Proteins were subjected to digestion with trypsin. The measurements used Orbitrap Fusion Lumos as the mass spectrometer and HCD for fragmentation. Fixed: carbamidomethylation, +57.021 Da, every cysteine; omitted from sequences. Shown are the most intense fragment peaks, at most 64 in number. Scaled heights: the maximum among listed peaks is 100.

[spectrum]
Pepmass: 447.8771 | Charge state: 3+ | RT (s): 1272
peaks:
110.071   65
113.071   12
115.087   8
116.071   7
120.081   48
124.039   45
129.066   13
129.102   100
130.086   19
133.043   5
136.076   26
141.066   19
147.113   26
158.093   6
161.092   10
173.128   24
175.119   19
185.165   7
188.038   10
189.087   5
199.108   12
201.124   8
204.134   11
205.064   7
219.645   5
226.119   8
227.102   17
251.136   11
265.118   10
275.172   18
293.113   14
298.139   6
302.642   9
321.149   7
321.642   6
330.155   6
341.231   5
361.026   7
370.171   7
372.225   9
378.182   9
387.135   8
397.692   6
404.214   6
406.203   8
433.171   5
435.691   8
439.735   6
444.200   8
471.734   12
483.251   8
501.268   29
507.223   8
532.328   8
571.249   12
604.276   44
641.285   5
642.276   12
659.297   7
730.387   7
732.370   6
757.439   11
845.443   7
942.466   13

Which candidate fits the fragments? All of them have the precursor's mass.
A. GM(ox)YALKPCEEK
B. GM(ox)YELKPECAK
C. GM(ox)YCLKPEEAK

Candidate B: GM(ox)YELKPECAK. Matched b and y ions: 2 for A, 7 for B and 2 for C.

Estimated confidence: 99%
What each peak is: 147.113: y1; 378.182: y3; 507.223: y4; 604.276: y5; 302.642: y5++; 732.370: y6; 205.064: b2; 129.102: y1-H2O; 130.086: y1-NH3; 201.124: y2-NH3; 141.066: b2-CH4SO; 433.171: b4-CH4SO; 133.043: C(cam) immonium; 136.076: Y immonium